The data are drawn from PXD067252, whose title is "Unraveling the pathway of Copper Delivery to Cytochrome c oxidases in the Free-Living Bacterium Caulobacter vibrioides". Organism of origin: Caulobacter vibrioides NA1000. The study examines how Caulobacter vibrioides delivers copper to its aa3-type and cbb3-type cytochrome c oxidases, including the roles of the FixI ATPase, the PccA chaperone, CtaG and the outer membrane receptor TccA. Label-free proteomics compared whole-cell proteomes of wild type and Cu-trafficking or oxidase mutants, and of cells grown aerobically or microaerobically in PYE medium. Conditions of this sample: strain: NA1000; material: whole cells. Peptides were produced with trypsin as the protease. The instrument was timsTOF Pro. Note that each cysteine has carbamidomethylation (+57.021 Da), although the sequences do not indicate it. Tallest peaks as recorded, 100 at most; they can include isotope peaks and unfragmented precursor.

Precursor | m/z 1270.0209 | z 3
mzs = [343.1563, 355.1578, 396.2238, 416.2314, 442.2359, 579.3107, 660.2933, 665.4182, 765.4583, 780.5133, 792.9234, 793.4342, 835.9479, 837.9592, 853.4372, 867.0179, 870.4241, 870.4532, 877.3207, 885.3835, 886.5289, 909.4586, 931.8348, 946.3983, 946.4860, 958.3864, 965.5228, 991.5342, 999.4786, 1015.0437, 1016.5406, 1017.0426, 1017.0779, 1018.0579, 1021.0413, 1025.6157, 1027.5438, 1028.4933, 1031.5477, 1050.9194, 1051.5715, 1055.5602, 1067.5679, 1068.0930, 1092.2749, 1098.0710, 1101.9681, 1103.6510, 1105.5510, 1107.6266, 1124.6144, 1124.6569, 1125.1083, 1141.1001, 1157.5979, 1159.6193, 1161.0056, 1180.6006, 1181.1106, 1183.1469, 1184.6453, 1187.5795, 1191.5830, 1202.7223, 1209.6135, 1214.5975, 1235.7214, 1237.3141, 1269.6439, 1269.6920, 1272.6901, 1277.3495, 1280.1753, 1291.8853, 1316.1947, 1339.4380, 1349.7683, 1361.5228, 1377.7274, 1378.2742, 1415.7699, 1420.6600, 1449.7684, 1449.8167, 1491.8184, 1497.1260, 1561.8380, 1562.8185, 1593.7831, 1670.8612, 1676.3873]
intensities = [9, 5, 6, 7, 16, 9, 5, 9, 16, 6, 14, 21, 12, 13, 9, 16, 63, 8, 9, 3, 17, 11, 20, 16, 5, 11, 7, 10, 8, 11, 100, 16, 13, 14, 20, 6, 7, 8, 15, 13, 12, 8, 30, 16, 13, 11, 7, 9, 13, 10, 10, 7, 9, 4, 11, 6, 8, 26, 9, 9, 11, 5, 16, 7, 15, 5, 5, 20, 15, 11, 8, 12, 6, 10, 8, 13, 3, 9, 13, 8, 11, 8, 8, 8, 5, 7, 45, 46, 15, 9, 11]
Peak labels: 343.1563 is b4, 416.2314 is y4, 442.2359 is b5, 579.3107 is internal-PPELAA, 660.2933 is y6, 765.4583 is b8, 837.9592 is y16++, 870.4241 is y8, 965.5228 is y9-H2O, 1015.0437 is y20++, 1107.6266 is b12, 1180.6006 is y23++, 1181.1106 is y23++ iso1, 1202.7223 is b13-H2O, 1349.7683 is b14, 1561.8380 is y15
Top candidate: ADVGVPLIALASLEVPAYPADALPPELAAIPIEDPGSR
Assignment confidence: 90%
PTMs: none; Elemental formula: C174H279N41O54; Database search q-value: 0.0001